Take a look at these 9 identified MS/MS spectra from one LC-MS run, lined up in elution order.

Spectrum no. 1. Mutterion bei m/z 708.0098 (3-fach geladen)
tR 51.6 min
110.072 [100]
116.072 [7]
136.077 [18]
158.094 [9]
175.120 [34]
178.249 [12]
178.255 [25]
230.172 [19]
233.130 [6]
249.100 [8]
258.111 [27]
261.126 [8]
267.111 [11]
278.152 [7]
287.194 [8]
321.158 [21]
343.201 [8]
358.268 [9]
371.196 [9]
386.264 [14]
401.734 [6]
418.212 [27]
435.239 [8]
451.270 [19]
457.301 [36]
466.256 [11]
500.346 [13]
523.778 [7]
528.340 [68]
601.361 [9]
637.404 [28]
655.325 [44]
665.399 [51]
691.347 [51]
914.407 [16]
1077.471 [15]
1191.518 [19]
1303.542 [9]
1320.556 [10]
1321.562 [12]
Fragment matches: 110.072 imm H | 136.077 imm Y | 158.094 y1-NH3 | 175.120 y1 | 230.172 intact tag | 233.130 internal YP-CO | 249.100 internal HE-H2O | 261.126 internal YP | 267.111 internal HE | 287.194 b1 | 321.158 y2-NH3 | 358.268 a2 | 386.264 b2 | 401.734 b6^2+ | 418.212 y3-NH3 | 435.239 y3 | 457.301 b3 | 466.256 b7^2+ | 500.346 a4 | 528.340 b4 | 637.404 a5 | 655.325 y5 | 665.399 b5 | 914.407 y8 | 1077.471 y9 | 1191.518 y10 | 1303.542 y11-NH3 | 1320.556 y11 | 1321.562 y11 13C
Proposed sequence: [TMT6plex]-GVAAHHENYSGDGYPYR 0.99
Bond coverage: 12 of 16; Species: Desulfitobacterium hafniense; Neutral mass: 2121.008 Da

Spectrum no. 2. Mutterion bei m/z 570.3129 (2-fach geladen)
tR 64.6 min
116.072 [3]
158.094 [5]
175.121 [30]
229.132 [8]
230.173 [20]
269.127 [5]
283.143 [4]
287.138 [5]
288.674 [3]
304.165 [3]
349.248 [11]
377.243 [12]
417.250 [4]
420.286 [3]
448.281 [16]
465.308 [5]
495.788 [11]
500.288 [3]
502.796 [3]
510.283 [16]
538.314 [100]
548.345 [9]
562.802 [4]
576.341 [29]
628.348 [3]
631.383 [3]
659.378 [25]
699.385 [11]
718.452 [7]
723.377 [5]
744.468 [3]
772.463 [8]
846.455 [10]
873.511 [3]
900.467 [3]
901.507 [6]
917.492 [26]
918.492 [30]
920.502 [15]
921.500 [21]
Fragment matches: 158.094 y1-NH3 | 175.121 y1 | 230.173 intact tag | 287.138 y2-NH3 | 304.165 y2 | 349.248 a1 | 377.243 b1 | 417.250 y3 | 420.286 a2 | 448.281 b2 | 500.288 y4-CH4SO | 538.314 parent-CH4SO^2+ | 548.345 a3 | 576.341 b3 | 628.348 y5-CH4SO | 659.378 b4-CH4SO | 699.385 y6-CH4SO | 723.377 b4 | 772.463 b5-CH4SO | 901.507 b6-CH4SO
Proposed sequence: [TMT6plex]-FAQM[Oxidation]IER 0.99
Bond coverage: 6 of 6; Species: Desulfitobacterium hafniense; Neutral mass: 1138.611 Da

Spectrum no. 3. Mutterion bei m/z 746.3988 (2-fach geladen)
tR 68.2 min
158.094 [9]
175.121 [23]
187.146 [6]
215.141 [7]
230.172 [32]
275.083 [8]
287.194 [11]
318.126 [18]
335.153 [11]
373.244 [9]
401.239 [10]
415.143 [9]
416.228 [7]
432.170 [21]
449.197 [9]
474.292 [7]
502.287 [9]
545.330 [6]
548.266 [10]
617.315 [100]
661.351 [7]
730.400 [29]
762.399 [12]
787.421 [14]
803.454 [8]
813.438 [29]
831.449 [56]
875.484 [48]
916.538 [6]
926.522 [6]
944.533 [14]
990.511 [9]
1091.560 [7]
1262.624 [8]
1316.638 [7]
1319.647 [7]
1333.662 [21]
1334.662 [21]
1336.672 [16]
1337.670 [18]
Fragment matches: 158.094 y1-NH3 | 175.121 y1 | 187.146 internal IT-CO | 215.141 internal IT | 230.172 intact tag | 275.083 internal NC[Carbamidomethyl] | 287.194 b1 | 318.126 y2-NH3 | 335.153 y2 | 373.244 a2 | 401.239 b2 | 432.170 y3-NH3 | 449.197 y3 | 474.292 a3 | 502.287 b3 | 548.266 y4 | 617.315 b4 | 661.351 y5 | 730.400 b5 | 762.399 y6 | 803.454 a6 | 813.438 b6-H2O | 831.449 b6 | 875.484 y7 | 916.538 a7 | 926.522 b7-H2O | 944.533 b7 | 990.511 y8 | 1091.560 y9
Proposed sequence: [TMT6plex]-GNTDITIVNC[Carbamidomethyl]R 0.99
Bond coverage: 10 of 10; Species: Desulfitobacterium hafniense; Neutral mass: 1490.783 Da

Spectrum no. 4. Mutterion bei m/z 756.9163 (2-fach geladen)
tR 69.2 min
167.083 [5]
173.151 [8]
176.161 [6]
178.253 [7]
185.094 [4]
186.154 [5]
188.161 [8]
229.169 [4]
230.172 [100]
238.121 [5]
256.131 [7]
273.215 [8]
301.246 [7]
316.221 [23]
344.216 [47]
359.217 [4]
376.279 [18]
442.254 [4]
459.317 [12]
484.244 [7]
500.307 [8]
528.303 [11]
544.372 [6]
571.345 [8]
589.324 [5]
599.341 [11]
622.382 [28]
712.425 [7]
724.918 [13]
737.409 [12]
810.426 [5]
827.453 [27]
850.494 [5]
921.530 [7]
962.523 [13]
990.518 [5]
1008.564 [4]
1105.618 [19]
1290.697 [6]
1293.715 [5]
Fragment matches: 230.172 intact tag | 238.121 internal PSA-H2O | 256.131 internal PSA | 316.221 a1 | 344.216 b1 | 376.279 y1 | 459.317 y2-CH4SO | 484.244 internal PSALD | 500.307 a3 | 528.303 b3 | 571.345 a4 | 599.341 b4 | 622.382 y3-CH4SO | 712.425 b5 | 724.918 parent-CH4SO^2+ | 737.409 y4-CH4SO | 810.426 b6-NH3 | 827.453 b6 | 850.494 y5-CH4SO | 921.530 y6-CH4SO | 962.523 a7 | 990.518 b7 | 1008.564 y7-CH4SO | 1105.618 y8-CH4SO
Proposed sequence: [TMT6plex]-NPSALDYM[Oxidation]K[TMT6plex] 0.99
Bond coverage: 7 of 8; Species: Desulfitobacterium hafniense; Neutral mass: 1511.818 Da

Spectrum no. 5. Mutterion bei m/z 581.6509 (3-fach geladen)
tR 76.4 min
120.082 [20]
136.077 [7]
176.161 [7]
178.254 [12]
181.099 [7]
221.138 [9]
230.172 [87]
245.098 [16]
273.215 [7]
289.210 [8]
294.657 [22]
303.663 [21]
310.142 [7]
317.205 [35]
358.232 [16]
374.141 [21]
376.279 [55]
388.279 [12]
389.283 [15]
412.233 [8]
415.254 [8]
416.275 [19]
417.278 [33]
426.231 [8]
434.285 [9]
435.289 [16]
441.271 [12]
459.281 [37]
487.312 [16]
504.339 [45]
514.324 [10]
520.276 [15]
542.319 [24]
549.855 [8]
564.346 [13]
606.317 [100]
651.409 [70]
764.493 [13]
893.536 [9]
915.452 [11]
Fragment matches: 120.082 imm F | 230.172 intact tag | 245.098 internal M[Oxidation]P | 358.232 b1 | 374.141 internal PM[Oxidation]E | 376.279 y1 | 441.271 b2-H2O | 459.281 b2 | 487.312 y2-NH3 | 504.339 y2 | 542.319 b3-CH4SO | 606.317 b3 | 651.409 y3 | 764.493 y4 | 893.536 y5 | 915.452 b6-CH4SO
Proposed sequence: [TMT6plex]-QTM[Oxidation]PM[Oxidation]EIFQK[TMT6plex] 0.99
Bond coverage: 8 of 9; Species: Desulfitobacterium hafniense; Neutral mass: 1741.931 Da

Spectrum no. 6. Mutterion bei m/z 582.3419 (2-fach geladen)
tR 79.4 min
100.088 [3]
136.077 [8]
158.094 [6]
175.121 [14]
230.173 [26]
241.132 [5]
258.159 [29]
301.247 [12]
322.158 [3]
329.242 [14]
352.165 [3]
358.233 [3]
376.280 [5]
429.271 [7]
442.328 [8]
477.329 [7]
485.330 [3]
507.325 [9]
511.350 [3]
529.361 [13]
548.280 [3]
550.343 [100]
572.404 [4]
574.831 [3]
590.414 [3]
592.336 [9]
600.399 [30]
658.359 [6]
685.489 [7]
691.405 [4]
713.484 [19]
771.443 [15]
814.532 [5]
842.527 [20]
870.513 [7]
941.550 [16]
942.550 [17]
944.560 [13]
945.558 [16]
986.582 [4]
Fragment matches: 158.094 y1-NH3 | 175.121 y1 | 230.173 intact tag | 258.159 y2-CH4SO | 301.247 a1 | 322.158 y2 | 329.242 b1 | 442.328 b2 | 511.350 b3-H2O | 529.361 b3 | 550.343 parent-CH4SO^2+ | 572.404 a4 | 600.399 b4 | 658.359 y6-CH4SO | 685.489 a5 | 713.484 b5 | 771.443 y7-CH4SO | 814.532 a6 | 842.527 b6
Proposed sequence: [TMT6plex]-VLSAIEM[Oxidation]R 0.99
Bond coverage: 7 of 7; Species: Desulfitobacterium hafniense; Neutral mass: 1162.669 Da

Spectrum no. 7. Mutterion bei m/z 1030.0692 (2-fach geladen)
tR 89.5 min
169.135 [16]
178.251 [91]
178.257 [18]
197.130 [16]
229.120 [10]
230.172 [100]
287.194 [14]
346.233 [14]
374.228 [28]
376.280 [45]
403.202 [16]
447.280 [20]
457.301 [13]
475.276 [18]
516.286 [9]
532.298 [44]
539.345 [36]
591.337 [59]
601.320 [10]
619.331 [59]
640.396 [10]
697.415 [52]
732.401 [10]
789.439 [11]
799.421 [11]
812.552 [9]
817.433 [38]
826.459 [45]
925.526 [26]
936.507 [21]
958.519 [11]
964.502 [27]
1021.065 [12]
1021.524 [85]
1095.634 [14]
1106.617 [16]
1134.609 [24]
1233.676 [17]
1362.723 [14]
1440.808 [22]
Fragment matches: 229.120 internal VE | 230.172 intact tag | 287.194 b1 | 346.233 a2 | 374.228 b2 | 376.280 y1 | 403.202 internal PTFG | 447.280 a3 | 475.276 b3 | 516.286 internal PTFGI | 532.298 b4 | 539.345 y2 | 591.337 a5 | 601.320 b5-H2O | 619.331 b5 | 640.396 y3 | 697.415 y4 | 789.439 a7 | 799.421 b7-H2O | 817.433 b7 | 826.459 y5 | 925.526 y6 | 936.507 a8 | 964.502 b8 | 1021.065 parent-H2O^2+ | 1021.524 b9 | 1095.634 y8 | 1106.617 a10 | 1134.609 b10 | 1233.676 b11 | 1362.723 b12 | 1440.808 y11
Proposed sequence: [TMT6plex]-GSTGSPTFGIVEGTYK[TMT6plex] 0.99
Bond coverage: 14 of 15; Species: Desulfitobacterium hafniense; Neutral mass: 2058.124 Da

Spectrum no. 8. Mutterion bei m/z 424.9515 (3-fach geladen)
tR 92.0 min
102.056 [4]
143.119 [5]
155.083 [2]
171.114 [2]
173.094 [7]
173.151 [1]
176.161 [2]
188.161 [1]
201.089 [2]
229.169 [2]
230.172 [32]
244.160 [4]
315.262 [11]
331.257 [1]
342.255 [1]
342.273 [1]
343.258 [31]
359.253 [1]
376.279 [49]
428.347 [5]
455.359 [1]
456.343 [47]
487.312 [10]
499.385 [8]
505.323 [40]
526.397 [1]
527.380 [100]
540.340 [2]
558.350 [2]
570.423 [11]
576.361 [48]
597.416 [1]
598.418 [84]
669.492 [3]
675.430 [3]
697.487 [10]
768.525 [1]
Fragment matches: 102.056 imm E | 143.119 internal AV-CO | 171.114 internal AV | 173.094 internal AE-CO | 201.089 internal AE | 230.172 intact tag | 244.160 y2-H2O^2+ | 315.262 a1 | 343.258 b1 | 359.253 y1-NH3 | 376.279 y1 | 428.347 a2 | 456.343 b2 | 487.312 y2-H2O | 499.385 a3 | 505.323 y2 | 527.380 b3 | 558.350 y3-H2O | 570.423 a4 | 576.361 y3 | 598.418 b4 | 669.492 a5 | 675.430 y4 | 697.487 b5 | 768.525 b6
Proposed sequence: [TMT6plex]-LLAAVAEK[TMT6plex] 0.99
Bond coverage: 7 of 7; Species: Desulfitobacterium hafniense; Neutral mass: 1271.833 Da

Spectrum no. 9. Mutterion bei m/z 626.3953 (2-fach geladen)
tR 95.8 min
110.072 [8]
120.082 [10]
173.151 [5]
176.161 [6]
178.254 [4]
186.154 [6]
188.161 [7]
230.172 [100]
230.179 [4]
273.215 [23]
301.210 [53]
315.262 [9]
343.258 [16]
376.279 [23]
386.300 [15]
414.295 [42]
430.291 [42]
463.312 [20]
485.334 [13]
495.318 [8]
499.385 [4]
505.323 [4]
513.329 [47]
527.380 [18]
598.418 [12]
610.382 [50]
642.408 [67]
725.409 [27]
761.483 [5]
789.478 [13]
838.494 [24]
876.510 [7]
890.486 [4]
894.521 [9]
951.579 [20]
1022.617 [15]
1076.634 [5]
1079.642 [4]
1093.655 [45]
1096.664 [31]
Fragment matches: 120.082 imm F | 230.172 intact tag | 273.215 a1 | 301.210 b1 | 376.279 y1 | 386.300 a2 | 414.295 b2 | 463.312 y2 | 499.385 a3 | 527.380 b3 | 610.382 y3 | 642.408 b4 | 725.409 y4 | 761.483 a5 | 789.478 b5 | 838.494 y5 | 876.510 b6 | 951.579 y6
Proposed sequence: [TMT6plex]-ALLDFSK[TMT6plex] 0.99
Bond coverage: 6 of 6; Species: Desulfitobacterium hafniense; Neutral mass: 1250.776 Da

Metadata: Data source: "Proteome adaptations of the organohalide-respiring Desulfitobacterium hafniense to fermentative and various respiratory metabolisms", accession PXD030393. Taxon: Desulfitobacterium hafniense DCB-2. Recorded for this sample: strain: DCB-2; material: cells; extract: OFF-Gel peptide fraction; fraction: 07. Proteins were digested with trypsin. Instrument: Orbitrap Fusion Lumos, HCD.